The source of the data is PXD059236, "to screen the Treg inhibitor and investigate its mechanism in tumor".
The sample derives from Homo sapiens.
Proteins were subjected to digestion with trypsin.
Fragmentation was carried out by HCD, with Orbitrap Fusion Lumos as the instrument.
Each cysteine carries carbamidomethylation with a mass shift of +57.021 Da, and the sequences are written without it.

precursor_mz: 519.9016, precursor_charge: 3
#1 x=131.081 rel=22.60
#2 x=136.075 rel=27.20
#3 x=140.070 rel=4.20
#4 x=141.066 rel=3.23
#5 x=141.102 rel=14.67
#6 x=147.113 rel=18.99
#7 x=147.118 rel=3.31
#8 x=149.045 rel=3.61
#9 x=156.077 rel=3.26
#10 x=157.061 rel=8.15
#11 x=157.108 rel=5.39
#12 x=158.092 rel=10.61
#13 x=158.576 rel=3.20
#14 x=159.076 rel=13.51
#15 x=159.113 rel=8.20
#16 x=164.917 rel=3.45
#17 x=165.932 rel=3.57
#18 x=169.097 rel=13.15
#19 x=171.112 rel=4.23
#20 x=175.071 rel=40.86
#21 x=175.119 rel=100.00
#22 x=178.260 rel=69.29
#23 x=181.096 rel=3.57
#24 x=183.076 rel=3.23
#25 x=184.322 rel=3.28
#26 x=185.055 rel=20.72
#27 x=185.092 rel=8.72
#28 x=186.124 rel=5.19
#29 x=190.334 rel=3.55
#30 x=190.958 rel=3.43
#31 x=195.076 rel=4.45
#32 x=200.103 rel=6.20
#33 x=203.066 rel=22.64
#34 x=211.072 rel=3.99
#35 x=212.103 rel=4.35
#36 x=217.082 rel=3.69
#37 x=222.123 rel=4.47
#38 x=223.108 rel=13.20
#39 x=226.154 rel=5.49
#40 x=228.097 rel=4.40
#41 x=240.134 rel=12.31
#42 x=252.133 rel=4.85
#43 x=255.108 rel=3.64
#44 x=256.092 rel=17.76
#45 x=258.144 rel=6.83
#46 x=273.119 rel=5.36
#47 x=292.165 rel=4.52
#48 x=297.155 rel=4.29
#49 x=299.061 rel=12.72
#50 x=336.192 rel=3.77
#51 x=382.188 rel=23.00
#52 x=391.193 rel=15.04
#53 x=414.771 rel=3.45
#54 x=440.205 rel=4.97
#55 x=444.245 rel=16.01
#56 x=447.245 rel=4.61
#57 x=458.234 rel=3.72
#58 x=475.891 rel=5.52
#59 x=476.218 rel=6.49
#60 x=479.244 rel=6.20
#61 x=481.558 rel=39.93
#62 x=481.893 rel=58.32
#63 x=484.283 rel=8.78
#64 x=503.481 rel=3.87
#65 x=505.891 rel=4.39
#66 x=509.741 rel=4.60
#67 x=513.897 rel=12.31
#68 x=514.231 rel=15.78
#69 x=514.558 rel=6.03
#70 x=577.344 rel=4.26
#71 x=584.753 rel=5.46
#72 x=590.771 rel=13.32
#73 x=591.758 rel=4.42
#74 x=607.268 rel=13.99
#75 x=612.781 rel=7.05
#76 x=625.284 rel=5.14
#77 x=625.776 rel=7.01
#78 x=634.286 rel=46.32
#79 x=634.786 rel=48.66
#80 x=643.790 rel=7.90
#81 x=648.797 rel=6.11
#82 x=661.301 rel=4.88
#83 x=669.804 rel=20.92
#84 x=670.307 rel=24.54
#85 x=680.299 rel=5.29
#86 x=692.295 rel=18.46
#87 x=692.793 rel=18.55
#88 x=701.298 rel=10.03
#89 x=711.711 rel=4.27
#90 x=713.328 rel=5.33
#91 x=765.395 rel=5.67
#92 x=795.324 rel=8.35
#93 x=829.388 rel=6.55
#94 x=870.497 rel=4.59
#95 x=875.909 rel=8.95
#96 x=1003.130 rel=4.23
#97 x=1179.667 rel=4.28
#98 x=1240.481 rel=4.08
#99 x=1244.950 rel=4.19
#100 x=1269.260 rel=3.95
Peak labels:
ion	m/z
y1+	175.12
y3+	391.19
y5+	607.27
y6++	382.19
y12+++	481.56
b2+	203.07
b6+	680.30
b7+	795.32
b8++	476.22
b12++	692.30
y1-H2O+	157.11
y1-NH3+	158.09
y2-NH3+	273.12
y9-NH3++	590.77
y10-NH3++	634.29
y11-NH3++	669.80
b2-H2O+	185.06
b3-H2O+	256.09
b11-H2O++	625.78
a2+	175.07
precursor-H2O+++	513.90
int(SA-CO)	131.08
int(SA-H2O)	141.07
int(SA)	159.08
int(SE)	217.08
immonium Y	136.08
y12+++ 13C	481.89
precursor-H2O+++ 13C	514.23
y10-NH3++ 13C	634.79
y11-NH3++ 13C	670.31
b12++ 13C	692.79
Best candidate: DSASYRDRSETDR, probability 0.99
PTMs: none
Molecular formula: C60H96N22O27
Monoisotopic mass: 1556.6815 Da
Intensity explained: 59%
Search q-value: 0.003
Organism: Homo sapiens